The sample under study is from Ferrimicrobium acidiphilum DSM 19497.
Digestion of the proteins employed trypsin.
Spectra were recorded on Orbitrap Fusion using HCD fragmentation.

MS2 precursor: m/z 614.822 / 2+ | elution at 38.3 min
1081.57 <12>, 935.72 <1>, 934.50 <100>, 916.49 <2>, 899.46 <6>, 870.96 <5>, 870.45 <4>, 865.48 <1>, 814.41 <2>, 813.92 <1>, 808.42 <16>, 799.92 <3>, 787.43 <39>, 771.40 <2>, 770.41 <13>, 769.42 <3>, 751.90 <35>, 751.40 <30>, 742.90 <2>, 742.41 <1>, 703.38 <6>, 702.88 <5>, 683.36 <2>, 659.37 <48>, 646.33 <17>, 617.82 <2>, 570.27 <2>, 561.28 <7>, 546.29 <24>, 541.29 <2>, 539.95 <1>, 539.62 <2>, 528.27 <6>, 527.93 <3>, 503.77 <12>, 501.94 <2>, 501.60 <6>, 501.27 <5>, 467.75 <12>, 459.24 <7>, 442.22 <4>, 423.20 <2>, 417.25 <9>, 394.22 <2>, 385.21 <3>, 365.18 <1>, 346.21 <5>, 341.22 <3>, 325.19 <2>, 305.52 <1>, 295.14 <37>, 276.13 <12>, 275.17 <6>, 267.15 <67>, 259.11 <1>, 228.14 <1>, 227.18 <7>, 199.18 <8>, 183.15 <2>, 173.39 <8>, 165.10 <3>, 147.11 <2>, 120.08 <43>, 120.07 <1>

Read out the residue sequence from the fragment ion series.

A neutral mass of 1227.629 Da follows from the precursor at m/z 614.822 with charge 2+.

From a start of water plus a proton (19.018), the y ions read from the C-terminal end:
y1 147.11: +128.09 = K
y? 275.17: +128.06 = possibly Q, or A + G
y? 346.21: +71.04 = A
y? 417.25: +71.04 = A
y? 546.29: +129.04 = E
y? 659.37: +113.08 = L/I
y? 787.43: +128.06 = Q
y? 934.50: +147.07 = F
y? 1081.57: +147.07 = F
MH+ - last y ion: 147.07 = F

b ladder (N-terminus first), start = proton (1.007):
b2 295.14: +294.13 = a mass that would fit F + F
b3 442.22: +147.08 = F
b4 570.27: +128.05 = Q
b5 683.36: +113.09 = L/I

Together the steps give FFFQLEAA<128.06>K, with each open stretch written as its mass. Mass does not tell L from I, so L stands for either.

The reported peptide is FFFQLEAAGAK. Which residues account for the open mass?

- GA: calculated 128.059, observed 128.06
Its calculated mass is 1227.629 Da, and the precursor gives 1227.629.

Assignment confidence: secure, 99%
Assigned peaks: immonium F = 120.08, y1 = 147.11, a2 = 267.15, y3 = 275.17, FQ internal = 276.13, b2 = 295.14, y4 = 346.21, y8-18^2 = 385.21, y8^2 = 394.22, y5 = 417.25, FFQ internal = 423.20, b3 = 442.22, y9-17^2 = 459.24, y9^2 = 467.75, y6-18 = 528.27, y10^2 = 541.29, y6 = 546.29, b4 = 570.27, y7 = 659.37, b5 = 683.36, y8-18 = 769.42, y8-17 = 770.41, y8 = 787.43, y9-18 = 916.49, y9 = 934.50, y10 = 1081.57